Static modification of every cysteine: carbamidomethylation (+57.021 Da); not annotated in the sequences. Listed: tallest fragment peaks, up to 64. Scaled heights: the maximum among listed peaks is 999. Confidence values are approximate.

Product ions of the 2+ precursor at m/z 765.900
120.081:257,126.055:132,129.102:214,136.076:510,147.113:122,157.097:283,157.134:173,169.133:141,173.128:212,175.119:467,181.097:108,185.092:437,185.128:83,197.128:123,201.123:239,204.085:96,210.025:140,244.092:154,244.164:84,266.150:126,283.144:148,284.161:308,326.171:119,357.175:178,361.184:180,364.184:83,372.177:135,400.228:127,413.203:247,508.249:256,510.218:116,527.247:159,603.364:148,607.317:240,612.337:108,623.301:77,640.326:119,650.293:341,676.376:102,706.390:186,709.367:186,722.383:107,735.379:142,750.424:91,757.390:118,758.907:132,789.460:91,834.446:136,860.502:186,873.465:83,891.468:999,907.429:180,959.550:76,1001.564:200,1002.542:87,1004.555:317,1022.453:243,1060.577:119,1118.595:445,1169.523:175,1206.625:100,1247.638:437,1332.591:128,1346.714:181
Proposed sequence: SPVENLGQVVFGER (near certain)
Theoretical neutral mass: 1529.7838 Da
Intensity explained: 57%
Bonds covered: 12 of 13
Organism: Psylliodes chrysocephalus
Precursor neutral mass: 1529.785 Da
Interpreted peaks:
| m/z | ion |
|---|---|
| 120.081 | immonium F |
| 157.097 | a2 |
| 169.133 | int(PV-CO) |
| 175.119 | y1 |
| 185.092 | b2 |
| 197.128 | int(PV) |
| 244.092 | int(EN) |
| 266.150 | b3-H2O |
| 284.161 | b3 |
| 326.171 | int(PVE) |
| 357.175 | int(ENL) |
| 361.184 | y3 |
| 413.203 | b4 |
| 508.249 | y4 |
| 510.218 | b5-NH3 |
| 527.247 | b5 |
| 607.317 | y5 |
| 612.337 | a6 |
| 623.301 | b6-NH3 |
| 640.326 | b6 |
| 706.390 | y6 |
| 722.383 | y13^2+ |
| 757.390 | p-NH3^2+ |
| 834.446 | y7 |
| 873.465 | y8-H2O |
| 891.468 | y8 |
| 1004.555 | y9 |
| 1118.595 | y10 |
| 1247.638 | y11 |
| 1346.714 | y12 |
Looks chimeric with: SIYFDGDFGDQIR/2 at m/z 766.85, with b2 201.123, b3 364.184, y6 735.379, y8 907.429, y9 1022.453, y10 1169.523, y11 1332.591

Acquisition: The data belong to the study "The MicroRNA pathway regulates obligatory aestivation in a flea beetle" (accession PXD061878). The sample originates from Psylliodes chrysocephalus. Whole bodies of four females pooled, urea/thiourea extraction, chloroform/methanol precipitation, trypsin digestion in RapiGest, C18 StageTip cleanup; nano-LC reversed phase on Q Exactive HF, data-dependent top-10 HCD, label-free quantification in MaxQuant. Conditions of this sample: material: whole body, adult females (pool of 4). The sample was digested using trypsin. The peptide ions were fragmented by HCD.